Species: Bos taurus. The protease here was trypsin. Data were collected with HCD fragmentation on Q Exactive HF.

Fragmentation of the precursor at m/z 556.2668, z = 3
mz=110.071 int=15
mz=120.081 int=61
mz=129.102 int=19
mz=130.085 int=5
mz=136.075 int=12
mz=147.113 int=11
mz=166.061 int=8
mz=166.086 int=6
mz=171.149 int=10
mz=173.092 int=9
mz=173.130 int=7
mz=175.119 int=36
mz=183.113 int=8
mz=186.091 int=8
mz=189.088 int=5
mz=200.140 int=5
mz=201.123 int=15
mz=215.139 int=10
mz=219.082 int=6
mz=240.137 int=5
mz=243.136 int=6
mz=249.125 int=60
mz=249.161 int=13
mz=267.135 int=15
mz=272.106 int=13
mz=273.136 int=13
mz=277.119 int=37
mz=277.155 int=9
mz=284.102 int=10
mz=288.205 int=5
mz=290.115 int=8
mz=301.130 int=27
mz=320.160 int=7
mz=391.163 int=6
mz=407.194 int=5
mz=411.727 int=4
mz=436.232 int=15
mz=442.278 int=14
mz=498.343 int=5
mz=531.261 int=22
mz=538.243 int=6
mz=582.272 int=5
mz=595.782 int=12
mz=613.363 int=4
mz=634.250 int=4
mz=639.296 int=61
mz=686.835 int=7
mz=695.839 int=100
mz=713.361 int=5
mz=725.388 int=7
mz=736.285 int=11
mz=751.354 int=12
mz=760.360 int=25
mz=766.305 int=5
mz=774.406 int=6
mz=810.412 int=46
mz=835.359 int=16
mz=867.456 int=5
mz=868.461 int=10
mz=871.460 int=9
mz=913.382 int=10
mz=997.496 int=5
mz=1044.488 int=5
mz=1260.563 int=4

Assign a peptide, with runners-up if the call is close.
FELSESC[Carbamidomethyl]SERPGLR
How sure: 0.99

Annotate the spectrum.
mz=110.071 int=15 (?)
mz=120.081 int=61 (imm. F)
mz=129.102 int=19 (?)
mz=130.085 int=5 (?)
mz=136.075 int=12 (?)
mz=147.113 int=11 (?)
mz=166.061 int=8 (?)
mz=166.086 int=6 (?)
mz=171.149 int=10 (?)
mz=173.092 int=9 (?)
mz=173.130 int=7 (int(LS-CO))
mz=175.119 int=36 (y1)
mz=183.113 int=8 (int(LS-H2O))
mz=186.091 int=8 (?)
mz=189.088 int=5 (?)
mz=200.140 int=5 (?)
mz=201.123 int=15 (int(LS))
mz=215.139 int=10 (?)
mz=219.082 int=6 (?)
mz=240.137 int=5 (?)
mz=243.136 int=6 (?)
mz=249.125 int=60 (a2)
mz=249.161 int=13 (?)
mz=267.135 int=15 (?)
mz=272.106 int=13 (?)
mz=273.136 int=13 (?)
mz=277.119 int=37 (b2)
mz=277.155 int=9 (?)
mz=284.102 int=10 (?)
mz=288.205 int=5 (y2)
mz=290.115 int=8 (?)
mz=301.130 int=27 (?)
mz=320.160 int=7 (?)
mz=391.163 int=6 (?)
mz=407.194 int=5 (?)
mz=411.727 int=4 (?)
mz=436.232 int=15 (?)
mz=442.278 int=14 (y4)
mz=498.343 int=5 (?)
mz=531.261 int=22 (y9++)
mz=538.243 int=6 (?)
mz=582.272 int=5 (?)
mz=595.782 int=12 (y10++)
mz=613.363 int=4 (?)
mz=634.250 int=4 (?)
mz=639.296 int=61 (y11++)
mz=686.835 int=7 (y12-H2O++)
mz=695.839 int=100 (y12++)
mz=713.361 int=5 (?)
mz=725.388 int=7 (?)
mz=736.285 int=11 (?)
mz=751.354 int=12 (y13-H2O++)
mz=760.360 int=25 (y13++)
mz=766.305 int=5 (?)
mz=774.406 int=6 (?)
mz=810.412 int=46 (?)
mz=835.359 int=16 (?)
mz=867.456 int=5 (?)
mz=868.461 int=10 (?)
mz=871.460 int=9 (?)
mz=913.382 int=10 (?)
mz=997.496 int=5 (?)
mz=1044.488 int=5 (y9-NH3)
mz=1260.563 int=4 (y11-NH3)

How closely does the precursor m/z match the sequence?
Against the calculated m/z of 556.2666, the error is +0.3 ppm.

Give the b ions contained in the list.
b2.

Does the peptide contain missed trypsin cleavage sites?
None were missed.

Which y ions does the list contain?
y1, y2, y4, y9, y10, y11, y12 and y13.